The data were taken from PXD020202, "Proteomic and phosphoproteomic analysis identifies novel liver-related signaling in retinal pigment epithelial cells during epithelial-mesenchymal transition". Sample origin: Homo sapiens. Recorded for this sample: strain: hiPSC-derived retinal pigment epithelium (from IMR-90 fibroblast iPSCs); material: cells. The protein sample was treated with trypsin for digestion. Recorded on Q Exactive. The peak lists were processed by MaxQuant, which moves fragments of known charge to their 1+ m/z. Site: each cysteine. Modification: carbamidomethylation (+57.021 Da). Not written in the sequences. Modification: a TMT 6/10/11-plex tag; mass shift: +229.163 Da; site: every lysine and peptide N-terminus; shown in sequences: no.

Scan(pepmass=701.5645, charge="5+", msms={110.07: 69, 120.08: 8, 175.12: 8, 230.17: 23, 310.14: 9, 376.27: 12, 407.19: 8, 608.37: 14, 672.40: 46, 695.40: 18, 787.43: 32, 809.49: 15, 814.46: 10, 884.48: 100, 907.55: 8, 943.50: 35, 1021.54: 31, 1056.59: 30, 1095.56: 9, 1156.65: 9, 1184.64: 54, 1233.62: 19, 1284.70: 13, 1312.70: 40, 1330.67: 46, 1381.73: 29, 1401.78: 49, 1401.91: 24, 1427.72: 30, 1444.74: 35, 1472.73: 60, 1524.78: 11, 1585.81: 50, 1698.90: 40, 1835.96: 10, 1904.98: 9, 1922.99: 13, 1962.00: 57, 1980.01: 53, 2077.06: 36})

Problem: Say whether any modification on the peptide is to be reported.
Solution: No, nothing to report.

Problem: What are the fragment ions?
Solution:
m/z 110.07: imm H
m/z 175.12: y1
m/z 230.17: tag ion
m/z 310.14: int(PPD)
m/z 407.19: int(PPPD)
m/z 672.40: y6
m/z 787.43: y7
m/z 814.46: b5
m/z 884.48: y8
m/z 943.50: b6
m/z 1021.54: y9
m/z 1056.59: b7
m/z 1156.65: a8
m/z 1184.64: b8
m/z 1233.62: y11
m/z 1284.70: a9
m/z 1312.70: b9
m/z 1330.67: y12
m/z 1427.72: y13
m/z 1444.74: a10
m/z 1472.73: b10
m/z 1524.78: y14
m/z 1585.81: b11
m/z 1698.90: b12
m/z 1835.96: b13
m/z 1904.98: b14-H2O
m/z 1922.99: b14
m/z 1962.00: b15-H2O
m/z 1980.01: b15
m/z 2077.06: b16

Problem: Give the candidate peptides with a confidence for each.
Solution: RGEIEELQQCLLHSGPPPPDHPDAAEILR, firm

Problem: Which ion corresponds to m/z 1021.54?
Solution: Assignment for m/z 1021.54: y9, i.e. the last 9 residues (HPDAAEILR), charge 1+.